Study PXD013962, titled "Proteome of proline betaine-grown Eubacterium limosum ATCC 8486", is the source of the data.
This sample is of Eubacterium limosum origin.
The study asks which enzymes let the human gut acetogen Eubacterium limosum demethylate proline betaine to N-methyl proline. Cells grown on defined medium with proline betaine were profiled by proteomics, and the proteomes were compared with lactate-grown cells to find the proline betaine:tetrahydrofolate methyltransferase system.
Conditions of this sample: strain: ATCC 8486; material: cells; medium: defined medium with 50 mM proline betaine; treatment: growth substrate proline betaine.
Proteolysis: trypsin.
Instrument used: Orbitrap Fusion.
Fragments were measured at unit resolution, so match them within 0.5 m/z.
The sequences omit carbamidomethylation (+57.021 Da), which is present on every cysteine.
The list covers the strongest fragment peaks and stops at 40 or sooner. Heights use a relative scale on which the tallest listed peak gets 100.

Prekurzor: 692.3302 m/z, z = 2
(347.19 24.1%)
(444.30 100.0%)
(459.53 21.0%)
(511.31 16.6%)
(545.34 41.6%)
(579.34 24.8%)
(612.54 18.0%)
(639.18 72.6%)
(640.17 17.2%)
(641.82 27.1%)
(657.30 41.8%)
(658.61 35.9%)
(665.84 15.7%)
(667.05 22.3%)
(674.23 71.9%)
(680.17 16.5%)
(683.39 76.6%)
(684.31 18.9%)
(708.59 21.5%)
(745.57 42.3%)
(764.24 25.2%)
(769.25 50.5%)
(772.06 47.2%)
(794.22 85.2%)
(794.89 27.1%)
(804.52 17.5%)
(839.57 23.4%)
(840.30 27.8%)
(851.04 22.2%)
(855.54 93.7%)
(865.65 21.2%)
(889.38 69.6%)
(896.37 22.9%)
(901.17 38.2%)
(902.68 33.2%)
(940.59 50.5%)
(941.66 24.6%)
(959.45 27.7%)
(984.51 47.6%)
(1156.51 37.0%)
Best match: LTNAEYFTPN[+0.9840]GR
Confidence: 70%
Precursor neutral mass: 1382.646 Da
Fragment assignments:
(347.19 24.1%) = y3
(444.30 100.0%) = y4
(459.53 21.0%) = ?
(511.31 16.6%) = b5-H2O
(545.34 41.6%) = y5
(579.34 24.8%) = ?
(612.54 18.0%) = ?
(639.18 72.6%) = ?
(640.17 17.2%) = ?
(641.82 27.1%) = ?
(657.30 41.8%) = ?
(658.61 35.9%) = ?
(665.84 15.7%) = ?
(667.05 22.3%) = ?
(674.23 71.9%) = ?
(680.17 16.5%) = ?
(683.39 76.6%) = precursor-H2O++
(684.31 18.9%) = ?
(708.59 21.5%) = ?
(745.57 42.3%) = ?
(764.24 25.2%) = ?
(769.25 50.5%) = ?
(772.06 47.2%) = ?
(794.22 85.2%) = ?
(794.89 27.1%) = ?
(804.52 17.5%) = ?
(839.57 23.4%) = b7
(840.30 27.8%) = ?
(851.04 22.2%) = ?
(855.54 93.7%) = y7
(865.65 21.2%) = ?
(889.38 69.6%) = ?
(896.37 22.9%) = ?
(901.17 38.2%) = ?
(902.68 33.2%) = ?
(940.59 50.5%) = b8
(941.66 24.6%) = b8 iso1
(959.45 27.7%) = ?
(984.51 47.6%) = y8
(1156.51 37.0%) = ?